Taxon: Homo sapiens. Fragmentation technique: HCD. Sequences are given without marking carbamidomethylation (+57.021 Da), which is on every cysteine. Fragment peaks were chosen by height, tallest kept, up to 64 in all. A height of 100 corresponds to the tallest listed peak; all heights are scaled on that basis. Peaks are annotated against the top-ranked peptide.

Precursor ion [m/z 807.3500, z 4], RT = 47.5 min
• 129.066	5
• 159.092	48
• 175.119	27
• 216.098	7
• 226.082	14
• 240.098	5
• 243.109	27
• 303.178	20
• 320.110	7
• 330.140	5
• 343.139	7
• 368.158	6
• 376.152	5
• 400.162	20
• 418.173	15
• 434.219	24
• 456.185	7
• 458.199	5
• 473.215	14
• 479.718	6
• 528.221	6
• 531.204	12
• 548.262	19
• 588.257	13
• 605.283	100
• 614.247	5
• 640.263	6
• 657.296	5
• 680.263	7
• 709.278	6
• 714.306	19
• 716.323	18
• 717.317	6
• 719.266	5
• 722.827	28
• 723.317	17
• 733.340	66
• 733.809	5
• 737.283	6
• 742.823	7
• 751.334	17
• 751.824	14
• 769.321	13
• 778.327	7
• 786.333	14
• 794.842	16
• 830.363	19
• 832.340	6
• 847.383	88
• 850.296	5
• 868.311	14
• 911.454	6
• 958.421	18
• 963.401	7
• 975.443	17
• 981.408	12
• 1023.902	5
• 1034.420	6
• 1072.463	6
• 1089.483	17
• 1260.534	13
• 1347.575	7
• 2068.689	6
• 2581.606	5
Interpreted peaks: 175.119 -> y(1), 303.178 -> y(2), 434.219 -> y(3), 548.262 -> y(4), 605.283 -> y(5), 733.340 -> y(6), 847.383 -> y(7), 975.443 -> y(8), 1089.483 -> y(9), 1260.534 -> y(11), 1347.575 -> y(12), 722.827 -> y(13)^2, 751.334 -> y(14)^2, 794.842 -> y(15)^2, 418.173 -> b(4), 680.263 -> b(6), 737.283 -> b(7), 868.311 -> b(8), 981.408 -> b(9), 588.257 -> y(5)-17, 716.323 -> y(6)-17, 830.363 -> y(7)-17, 958.421 -> y(8)-17, 479.718 -> y(8)-17^2, 1072.463 -> y(9)-17, 714.306 -> y(13)-17^2, 742.823 -> y(14)-17^2, 786.333 -> y(15)-17^2, 343.139 -> b(3)-18, 400.162 -> b(4)-18, 531.204 -> b(5)-18, 719.266 -> b(7)-18, 850.296 -> b(8)-18, 963.401 -> b(9)-18, 1034.420 -> b(10)-18, 709.278 -> a(7), 216.098 -> SQ internal, 243.109 -> QN internal, 320.110 -> GMM internal, 330.140 -> NQS internal, 458.199 -> SQQN internal, 159.092 -> imm. W
Candidate: SSWGMMGMLASQQNQSGPSGNNQNQGNMQR at M+1 - probable
Molecular formula: C126H201N45O47S4
Theoretical neutral mass: 3224.3604 Da
Order taken from the database: S1-G4, A10-Q15, G20-N21